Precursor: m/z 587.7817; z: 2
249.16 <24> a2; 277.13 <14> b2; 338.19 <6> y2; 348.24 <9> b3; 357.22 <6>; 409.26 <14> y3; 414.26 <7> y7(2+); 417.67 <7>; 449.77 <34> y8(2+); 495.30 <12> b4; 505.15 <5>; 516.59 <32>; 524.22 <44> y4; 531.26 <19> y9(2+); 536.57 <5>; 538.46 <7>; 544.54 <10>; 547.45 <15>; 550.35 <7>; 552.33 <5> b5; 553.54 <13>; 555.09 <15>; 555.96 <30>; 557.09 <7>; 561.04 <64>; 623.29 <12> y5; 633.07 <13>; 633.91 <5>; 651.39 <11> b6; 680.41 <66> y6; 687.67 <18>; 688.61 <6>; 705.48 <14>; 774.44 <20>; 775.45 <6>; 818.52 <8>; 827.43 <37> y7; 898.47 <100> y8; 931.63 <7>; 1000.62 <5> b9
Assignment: LYAM[Oxidation]GVDAYR (confidence 99%)
Theoretical neutral mass: 1173.5488 Da
Cleavages seen: 9 of 9
Neutral mass: 1173.549 Da
Order not shown by the fragments: none

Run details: Digestion protease: trypsin. Fragment tolerance: 0.5 m/z.